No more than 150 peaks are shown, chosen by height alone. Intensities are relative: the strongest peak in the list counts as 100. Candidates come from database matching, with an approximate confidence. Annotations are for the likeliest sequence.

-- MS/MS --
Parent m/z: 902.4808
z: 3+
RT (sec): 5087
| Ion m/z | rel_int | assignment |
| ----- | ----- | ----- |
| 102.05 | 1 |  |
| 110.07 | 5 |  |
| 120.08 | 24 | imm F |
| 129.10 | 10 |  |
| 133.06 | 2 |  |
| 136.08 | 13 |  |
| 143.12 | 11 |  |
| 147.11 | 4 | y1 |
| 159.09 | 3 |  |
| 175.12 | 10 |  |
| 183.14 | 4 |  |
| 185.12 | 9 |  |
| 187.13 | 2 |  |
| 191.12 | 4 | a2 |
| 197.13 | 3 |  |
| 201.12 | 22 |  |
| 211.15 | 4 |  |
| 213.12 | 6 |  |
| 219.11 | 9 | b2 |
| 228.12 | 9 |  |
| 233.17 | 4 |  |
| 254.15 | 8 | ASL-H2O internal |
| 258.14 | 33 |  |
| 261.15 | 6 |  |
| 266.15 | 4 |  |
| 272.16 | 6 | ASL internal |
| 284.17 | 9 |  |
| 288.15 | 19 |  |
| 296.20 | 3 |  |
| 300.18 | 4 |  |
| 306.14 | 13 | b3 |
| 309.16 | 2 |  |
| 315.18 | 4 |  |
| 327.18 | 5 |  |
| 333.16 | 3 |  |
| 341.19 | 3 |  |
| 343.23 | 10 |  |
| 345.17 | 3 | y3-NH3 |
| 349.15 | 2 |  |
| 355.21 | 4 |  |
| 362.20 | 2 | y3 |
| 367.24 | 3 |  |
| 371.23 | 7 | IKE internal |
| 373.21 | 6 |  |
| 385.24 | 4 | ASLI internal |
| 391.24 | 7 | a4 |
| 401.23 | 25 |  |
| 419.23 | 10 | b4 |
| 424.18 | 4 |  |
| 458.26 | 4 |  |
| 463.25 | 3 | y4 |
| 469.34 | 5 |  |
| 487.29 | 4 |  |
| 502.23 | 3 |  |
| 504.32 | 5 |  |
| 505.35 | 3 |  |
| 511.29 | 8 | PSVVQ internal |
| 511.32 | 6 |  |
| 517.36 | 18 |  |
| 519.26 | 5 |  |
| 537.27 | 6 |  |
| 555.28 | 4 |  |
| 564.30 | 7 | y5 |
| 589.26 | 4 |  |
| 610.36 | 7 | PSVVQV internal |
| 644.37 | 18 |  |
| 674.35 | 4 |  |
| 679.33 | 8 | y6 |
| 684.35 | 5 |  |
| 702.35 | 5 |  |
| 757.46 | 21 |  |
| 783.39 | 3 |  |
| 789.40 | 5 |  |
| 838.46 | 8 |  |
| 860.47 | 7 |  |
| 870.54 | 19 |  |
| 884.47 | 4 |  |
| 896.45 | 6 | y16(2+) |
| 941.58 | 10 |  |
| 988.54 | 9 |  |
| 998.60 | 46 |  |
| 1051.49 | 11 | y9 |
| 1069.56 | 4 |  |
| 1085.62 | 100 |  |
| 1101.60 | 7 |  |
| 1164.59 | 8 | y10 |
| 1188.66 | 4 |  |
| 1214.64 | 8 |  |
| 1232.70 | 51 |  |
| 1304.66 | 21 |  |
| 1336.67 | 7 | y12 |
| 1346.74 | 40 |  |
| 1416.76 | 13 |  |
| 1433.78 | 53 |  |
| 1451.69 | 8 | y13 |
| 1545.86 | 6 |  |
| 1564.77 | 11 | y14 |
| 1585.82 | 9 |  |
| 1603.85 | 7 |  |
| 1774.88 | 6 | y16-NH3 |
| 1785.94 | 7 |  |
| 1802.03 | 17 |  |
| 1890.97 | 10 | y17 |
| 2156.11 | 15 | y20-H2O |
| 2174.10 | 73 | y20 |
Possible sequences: {"FASLIPSVVQVLDATIKEN(deam)DTTNTK": "95%"}
Modified residues: deamidation on N19 | Molecular formula: C119H197N29O42 | Error: +1.3 ppm | Explained intensity: 26% | Backbone bonds with an ion: 16 of 24 | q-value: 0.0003 | Neutral mass: 2704.421 Da | Order not fixed by the main ion series: F1-A2, P6-V8, Q10-V11, A14-T15, K17-N19, N23-T24

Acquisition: The proteins underwent trypsin digestion.